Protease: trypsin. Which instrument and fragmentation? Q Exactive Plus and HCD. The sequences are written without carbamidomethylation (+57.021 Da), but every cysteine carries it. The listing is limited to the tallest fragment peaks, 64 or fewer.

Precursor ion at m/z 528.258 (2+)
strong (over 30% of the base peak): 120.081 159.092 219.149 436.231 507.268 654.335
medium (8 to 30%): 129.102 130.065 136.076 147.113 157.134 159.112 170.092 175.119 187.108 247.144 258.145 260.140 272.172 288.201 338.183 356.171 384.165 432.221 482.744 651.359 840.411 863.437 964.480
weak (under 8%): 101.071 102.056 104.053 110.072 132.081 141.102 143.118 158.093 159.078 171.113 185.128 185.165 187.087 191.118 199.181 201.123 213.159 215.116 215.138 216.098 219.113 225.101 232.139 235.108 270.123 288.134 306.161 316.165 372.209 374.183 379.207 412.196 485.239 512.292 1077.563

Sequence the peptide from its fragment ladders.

With a charge of 2+, the precursor at m/z 528.258 amounts to 1054.501 Da as a neutral molecule.

y ladder as read from the C-terminus, with water plus a proton (19.018) as the base:
y1 175.119: +156.101 = R
y2 232.139: +57.020 = G
y3 379.207: +147.068 = F
y4 436.231: +57.024 = G
y5 507.268: +71.037 = A
y6 654.335: +147.067 = F
y7 840.411: +186.076 = W
Beyond the last y ion, up to the whole peptide (MH+): 215.10 = a mass that would fit N + T, or Q + S

From these steps alone: <215.10>WFAGFGR.

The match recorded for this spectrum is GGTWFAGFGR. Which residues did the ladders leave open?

GGT accounts for the 215.10 gap (calc. 215.091).
Its calculated mass is 1054.498 Da, and the precursor gives 1054.501.

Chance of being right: 0.99
Peak labels: {"immonium F": 120.08, "y1-NH3": 158.09, "internal GT": 159.08, "immonium W": 159.09, "y1": 175.12, "internal FA-CO": 191.12, "y2-NH3": 215.12, "b3": 216.10, "internal FA": 219.11, "y2": 232.14, "internal TW-CO": 260.14, "internal TW-H2O": 270.12, "internal TW": 288.13, "y3": 379.21, "b4-H2O": 384.17, "y7-NH3++": 412.20, "y4": 436.23, "y5": 507.27, "y6": 654.34, "y7": 840.41}
Probable second peptide in the scan: VFSVAITPDHLEPR, charge 3, m/z 527.62; its peaks: b2 247.14, y2 272.17, y5 651.36, y7 863.44, y8 964.48, y9 1077.56